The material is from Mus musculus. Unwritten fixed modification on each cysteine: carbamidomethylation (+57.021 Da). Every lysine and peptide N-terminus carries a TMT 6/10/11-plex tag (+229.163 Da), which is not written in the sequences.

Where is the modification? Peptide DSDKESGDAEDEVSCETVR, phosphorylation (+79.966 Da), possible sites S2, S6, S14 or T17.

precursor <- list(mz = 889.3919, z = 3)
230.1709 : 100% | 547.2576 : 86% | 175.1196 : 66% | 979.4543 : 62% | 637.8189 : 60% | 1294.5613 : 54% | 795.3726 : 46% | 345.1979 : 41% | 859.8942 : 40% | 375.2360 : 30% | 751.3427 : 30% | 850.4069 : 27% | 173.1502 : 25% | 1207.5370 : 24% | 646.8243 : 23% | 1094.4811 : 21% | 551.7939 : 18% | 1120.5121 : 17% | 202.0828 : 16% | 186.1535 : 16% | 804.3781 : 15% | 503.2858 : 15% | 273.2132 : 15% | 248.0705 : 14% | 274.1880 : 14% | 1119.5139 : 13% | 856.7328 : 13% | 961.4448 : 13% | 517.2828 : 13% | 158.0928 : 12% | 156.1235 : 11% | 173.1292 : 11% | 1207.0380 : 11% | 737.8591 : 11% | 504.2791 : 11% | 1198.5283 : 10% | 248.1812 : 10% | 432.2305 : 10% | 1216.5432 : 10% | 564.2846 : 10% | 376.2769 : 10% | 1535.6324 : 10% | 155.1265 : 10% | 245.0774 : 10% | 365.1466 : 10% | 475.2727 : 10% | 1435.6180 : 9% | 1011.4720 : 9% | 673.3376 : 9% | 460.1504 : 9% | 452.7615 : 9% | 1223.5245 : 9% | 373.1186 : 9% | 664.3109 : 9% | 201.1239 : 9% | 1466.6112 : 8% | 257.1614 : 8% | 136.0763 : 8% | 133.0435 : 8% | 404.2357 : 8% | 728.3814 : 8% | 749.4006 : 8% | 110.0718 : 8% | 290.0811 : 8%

On the basis of b2 at 432.2305, b5++ at 517.2828 and b3 at 547.2576, the site that fits is S6, not S2. Agreement with y6 at 751.3427, y8 at 979.4543 and y11 at 1294.5613 is found for S6 but not for S14. Putting the modification on S6 matches y3 at 375.2360, y8 at 979.4543 and y11 at 1294.5613; putting it on T17 does not. DSDKES[+79.9663]GDAEDEVSCETVR, modified at S6.

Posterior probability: 99%
What each peak is: 230.1709 = whole tag | 547.2576 = b3 | 175.1196 = y1 | 979.4543 = y8 | 637.8189 = b8-H3PO4++ | 1294.5613 = y11 | 795.3726 = b11-H3PO4++ | 345.1979 = b1 | 859.8942 = b12-H3PO4++ | 375.2360 = y3 | 751.3427 = y6 | 850.4069 = y7 | 1094.4811 = y9 | 551.7939 = b6-H3PO4++ | 248.0705 = internal-SC | 274.1880 = y2 | 856.7328 = p-H3PO4+++ | 961.4448 = y8-H2O | 517.2828 = b5++ | 158.0928 = y1-NH3 | 173.1292 = internal-TV-CO | 737.8591 = b10-H3PO4++ | 504.2791 = y4 | 432.2305 = b2 | 1535.6324 = y14-H3PO4 | 245.0774 = internal-ED | 1011.4720 = y16-H3PO4++ | 673.3376 = b9-H3PO4++ | 452.7615 = b4++ | 1223.5245 = y10 | 664.3109 = y5 | 201.1239 = internal-TV | 1466.6112 = y13 | 257.1614 = y2-NH3 | 133.0435 = imm C(cam) | 404.2357 = a2 | 290.0811 = internal-CE